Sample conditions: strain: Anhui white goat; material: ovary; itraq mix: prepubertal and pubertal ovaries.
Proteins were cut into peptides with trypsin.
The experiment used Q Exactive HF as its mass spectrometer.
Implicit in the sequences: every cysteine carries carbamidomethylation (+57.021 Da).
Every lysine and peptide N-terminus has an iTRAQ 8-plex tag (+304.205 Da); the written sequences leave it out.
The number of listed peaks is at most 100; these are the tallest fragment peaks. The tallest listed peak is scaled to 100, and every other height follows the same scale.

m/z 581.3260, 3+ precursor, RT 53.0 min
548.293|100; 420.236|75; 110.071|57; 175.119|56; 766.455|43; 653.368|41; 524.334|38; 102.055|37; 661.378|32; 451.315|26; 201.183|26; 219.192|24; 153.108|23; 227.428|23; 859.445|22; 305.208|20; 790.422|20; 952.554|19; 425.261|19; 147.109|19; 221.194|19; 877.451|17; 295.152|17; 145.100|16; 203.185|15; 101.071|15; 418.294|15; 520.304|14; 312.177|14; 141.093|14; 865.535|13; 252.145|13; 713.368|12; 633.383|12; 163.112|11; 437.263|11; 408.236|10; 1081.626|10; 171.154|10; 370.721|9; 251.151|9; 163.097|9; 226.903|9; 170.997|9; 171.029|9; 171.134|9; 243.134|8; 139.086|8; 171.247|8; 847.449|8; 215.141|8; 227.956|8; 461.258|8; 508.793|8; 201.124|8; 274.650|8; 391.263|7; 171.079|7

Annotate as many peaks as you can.
  175.119 y1
  312.177 y2
  425.261 y3
  524.334 y4
  653.368 y5
  766.455 y6
  865.535 y7
  952.554 y8
  420.236 b1
  548.293 b2
  661.378 b3
  790.422 b4
  877.451 b5
  295.152 y2-NH3
  408.236 y3-NH3
  859.445 b5-H2O
  520.304 a2
  633.383 a3
  243.134 LE internal
  251.151 LH internal
  101.071 immonium Q
  102.055 immonium E
  110.071 immonium H

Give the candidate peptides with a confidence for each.
1) DQLESVLEVLHR	99%